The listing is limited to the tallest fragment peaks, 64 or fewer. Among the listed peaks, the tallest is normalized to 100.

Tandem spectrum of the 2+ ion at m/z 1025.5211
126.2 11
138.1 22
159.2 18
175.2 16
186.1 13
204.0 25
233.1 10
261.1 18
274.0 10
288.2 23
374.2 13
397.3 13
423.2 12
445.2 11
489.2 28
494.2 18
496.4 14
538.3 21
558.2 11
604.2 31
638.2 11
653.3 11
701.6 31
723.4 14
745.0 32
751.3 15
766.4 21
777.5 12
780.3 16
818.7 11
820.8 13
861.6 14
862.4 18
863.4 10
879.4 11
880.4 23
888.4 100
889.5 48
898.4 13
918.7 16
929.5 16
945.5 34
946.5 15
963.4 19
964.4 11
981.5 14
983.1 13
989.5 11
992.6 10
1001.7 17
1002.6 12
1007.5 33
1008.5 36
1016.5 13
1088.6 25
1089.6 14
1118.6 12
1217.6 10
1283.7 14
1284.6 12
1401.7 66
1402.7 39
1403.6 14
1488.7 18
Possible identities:
* VDLSFSPSQ[Deamidated]SLPASHAHLR (confidence 0.70)
Marked peaks:
888.4,y8
1401.7,y13
889.5,y8 M+1
1402.7,y13 M+1
945.5,b9-NH3
745.0,y14 2+
701.6,y13 2+
1088.6,y10
288.2,y2
1488.7,y14
175.2,y1
918.7,y17 2+
946.5,b9-NH3 M+1
1089.6,y10 M+1
1016.5,parent-H2O 2+
397.3,b4-H2O
818.7,y15 2+
1217.6,y11

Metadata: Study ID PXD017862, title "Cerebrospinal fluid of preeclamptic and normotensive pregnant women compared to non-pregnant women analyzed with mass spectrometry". Species of origin: Homo sapiens. Sample details: material: cerebrospinal fluid. Proteins were proteolysed with trypsin. Measured on Orbitrap Fusion Lumos (HCD). Fragment masses are of low resolution, good to about 0.5 m/z.